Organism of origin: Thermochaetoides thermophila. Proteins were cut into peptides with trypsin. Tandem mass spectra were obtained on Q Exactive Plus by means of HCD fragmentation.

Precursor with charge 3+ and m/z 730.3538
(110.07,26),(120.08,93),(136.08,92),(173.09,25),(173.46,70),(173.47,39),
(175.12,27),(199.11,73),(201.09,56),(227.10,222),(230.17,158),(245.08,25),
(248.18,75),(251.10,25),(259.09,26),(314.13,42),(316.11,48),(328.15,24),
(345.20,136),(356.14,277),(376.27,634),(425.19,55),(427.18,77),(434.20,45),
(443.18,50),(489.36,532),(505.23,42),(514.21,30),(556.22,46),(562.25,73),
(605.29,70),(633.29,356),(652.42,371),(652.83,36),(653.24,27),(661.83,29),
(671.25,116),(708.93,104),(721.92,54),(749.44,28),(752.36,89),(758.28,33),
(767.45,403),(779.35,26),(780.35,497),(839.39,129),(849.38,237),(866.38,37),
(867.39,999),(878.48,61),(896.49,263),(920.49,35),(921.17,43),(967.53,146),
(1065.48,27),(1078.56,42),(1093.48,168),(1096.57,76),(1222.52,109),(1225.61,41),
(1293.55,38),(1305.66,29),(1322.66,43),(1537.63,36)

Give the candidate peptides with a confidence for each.
* [+229.1629]-N[+0.9840]C[+57.0215]GAFSPEEAEDYLK[+229.1629] [secure, 99%]

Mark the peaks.
376.27 (y_1+), 489.36 (y_2+), 652.42 (y_3+), 767.45 (y_4+), 896.49 (y_5+), 967.53 (y_6+), 1096.57 (y_7+), 1225.61 (y_8+), 1322.66 (y_9+), 661.83 (y_9++), 345.20 (b_1+), 505.23 (b_2+), 562.25 (b_3+), 633.29 (b_4+), 780.35 (b_5+), 867.39 (b_6+), 1093.48 (b_8+), 1222.52 (b_9+), 1293.55 (b_10+), 1537.63 (b_12+), 749.44 (y_4-H2O+), 878.48 (y_5-H2O+), 1078.56 (y_7-H2O+), 652.83 (y_9-H2O++), 849.38 (b_6-H2O+), 605.29 (a_4+), 752.36 (a_5+), 839.39 (a_6+), 1065.48 (a_8+), 173.09 (internal-EA-CO), 199.11 (internal-PE-CO), 201.09 (internal-EA), 227.10 (internal-PE), 245.08 (internal-ED), 259.09 (internal-EE), 314.13 (internal-SPE), 316.11 (internal-AED), 356.14 (internal-PEE), 427.18 (internal-PEEA), 443.18 (internal-SPEE), 556.22 (internal-PEEAE), 671.25 (internal-PEEAED), 120.08 (immonium F), 136.08 (immonium Y), 230.17 (cleaved tag)

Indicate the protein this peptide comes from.
ATP citrate synthase (CTHT_0015950, G0S246, Chaetomium thermophilum), residues 584 to 598.

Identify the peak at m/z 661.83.
The peak at m/z 661.83 is assigned to y_9++, which represents the last 9 residues (PEEAEDYLK), charge 2+.

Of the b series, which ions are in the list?
b1, b2, b3, b4, b5, b6, b8, b9, b10 and b12.

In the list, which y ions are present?
y1, y2, y3, y4, y5, y6, y7, y8 and y9.